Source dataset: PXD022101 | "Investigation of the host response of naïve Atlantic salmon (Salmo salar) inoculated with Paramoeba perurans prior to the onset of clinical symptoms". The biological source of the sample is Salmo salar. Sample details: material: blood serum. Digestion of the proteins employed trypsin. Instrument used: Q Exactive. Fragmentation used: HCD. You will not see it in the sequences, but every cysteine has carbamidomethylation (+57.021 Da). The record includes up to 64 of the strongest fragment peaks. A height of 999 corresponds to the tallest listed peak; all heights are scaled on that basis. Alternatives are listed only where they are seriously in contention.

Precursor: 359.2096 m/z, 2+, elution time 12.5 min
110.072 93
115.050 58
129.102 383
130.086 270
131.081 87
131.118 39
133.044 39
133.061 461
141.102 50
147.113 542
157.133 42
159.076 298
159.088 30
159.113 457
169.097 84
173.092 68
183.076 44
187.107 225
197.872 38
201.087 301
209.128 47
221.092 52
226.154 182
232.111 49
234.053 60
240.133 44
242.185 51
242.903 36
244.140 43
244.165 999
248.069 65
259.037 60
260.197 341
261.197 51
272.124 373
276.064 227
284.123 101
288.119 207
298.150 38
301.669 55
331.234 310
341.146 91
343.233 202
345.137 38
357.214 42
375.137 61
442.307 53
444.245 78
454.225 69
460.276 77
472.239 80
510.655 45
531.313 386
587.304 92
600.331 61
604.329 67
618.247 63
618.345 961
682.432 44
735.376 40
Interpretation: VSAEALK 0.99
Explained intensity: 50% | Stretches of unproven order: none
Interpreted peaks:
- y6, 618.345
- y1, 147.113
- a2, 159.113
- y5, 531.313
- y1-H2O, 129.102
- int. AEA, 272.124
- y2, 260.197
- y3, 331.234
- y1-NH3, 130.086
- b2, 187.107
- int. SAE, 288.119
- b2-H2O, 169.097
- y4, 460.276
- y6-H2O, 600.331
- y2-H2O, 242.185
- b3-H2O, 240.133